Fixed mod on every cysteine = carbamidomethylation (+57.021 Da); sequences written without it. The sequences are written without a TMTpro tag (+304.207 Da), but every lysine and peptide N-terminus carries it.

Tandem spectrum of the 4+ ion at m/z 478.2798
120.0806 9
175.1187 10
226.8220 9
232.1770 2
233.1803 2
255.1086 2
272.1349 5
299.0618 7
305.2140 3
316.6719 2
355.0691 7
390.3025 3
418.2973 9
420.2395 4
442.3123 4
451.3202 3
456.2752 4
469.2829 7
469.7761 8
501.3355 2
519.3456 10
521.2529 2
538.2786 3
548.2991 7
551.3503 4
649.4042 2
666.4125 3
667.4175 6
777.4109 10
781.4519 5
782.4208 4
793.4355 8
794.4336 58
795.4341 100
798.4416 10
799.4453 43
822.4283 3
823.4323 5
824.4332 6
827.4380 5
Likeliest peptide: DQFNSMKK
Confidence in the match: 0.90
Chemical formula: C66[13C]21H143N15[15N]6O23S
Matched intensity: 9%
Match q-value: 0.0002
Measured neutral mass: 1909.090 Da
Fragment matches: 120.0806 [F immonium] | 305.2140 [whole tag] | 420.2395 [b1] | 442.3123 [y2^2] | 451.3202 [y1] | 548.2991 [b2] | 551.3503 [y4^2]

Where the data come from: The digestion used trypsin. The spectra were recorded on Orbitrap Fusion Lumos.